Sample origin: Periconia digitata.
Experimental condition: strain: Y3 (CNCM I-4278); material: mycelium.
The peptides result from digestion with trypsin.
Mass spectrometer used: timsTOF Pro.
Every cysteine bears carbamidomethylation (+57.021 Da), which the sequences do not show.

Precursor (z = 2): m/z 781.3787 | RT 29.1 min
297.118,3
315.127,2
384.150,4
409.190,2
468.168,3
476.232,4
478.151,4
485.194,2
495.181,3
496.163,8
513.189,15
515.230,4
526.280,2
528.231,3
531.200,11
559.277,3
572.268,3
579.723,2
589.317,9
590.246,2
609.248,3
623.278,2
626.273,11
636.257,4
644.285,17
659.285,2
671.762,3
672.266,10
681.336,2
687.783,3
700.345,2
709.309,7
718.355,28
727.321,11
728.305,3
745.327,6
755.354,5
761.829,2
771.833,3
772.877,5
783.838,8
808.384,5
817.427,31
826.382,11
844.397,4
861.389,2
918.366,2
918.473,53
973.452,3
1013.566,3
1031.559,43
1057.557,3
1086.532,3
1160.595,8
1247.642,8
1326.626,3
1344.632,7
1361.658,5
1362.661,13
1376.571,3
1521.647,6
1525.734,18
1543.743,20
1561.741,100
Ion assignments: 476.232 [y_4] | 589.317 [y_5 +L] | 718.355 [y_6 +E] | 817.427 [y_7 +V] | 918.473 [y_8 +T] | 1031.559 [y_9 +L] | 1160.595 [y_10 +E] | 1247.642 [y_11 +S] | 1361.658 [y_12 +N] | 681.336 [y_12^2] | 315.127 [b_3 +EAN] | 531.200 [b_5 +SE] | 644.285 [b_6 +L] | 745.327 [b_7 +T] | 844.397 [b_8 +V] | 973.452 [b_9 +E] | 1086.532 [b_10 +L] | 700.345 [y_6-18] | 1344.632 [y_12-17] | 297.118 [b_3-18] | 384.150 [b_4-18] | 513.189 [b_5-18] | 626.273 [b_6-18] | 727.321 [b_7-18] | 728.305 [b_7-17] | 826.382 [b_8-18] | 772.877 [p-17^2] | 1561.741 [p]
Interpretation: EANSELTVELDDVK [99%]
Modified residues: none
Monoisotopic mass: 1560.7519 Da
Error: -5.8 ppm
Cleavages seen: 9 of 13
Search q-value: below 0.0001
Protein match: Kinesin-like protein (PDIGIT_LOCUS3882, A0A9W4U9I1)
Species: Periconia digitata
Precursor neutral mass: 1560.743 Da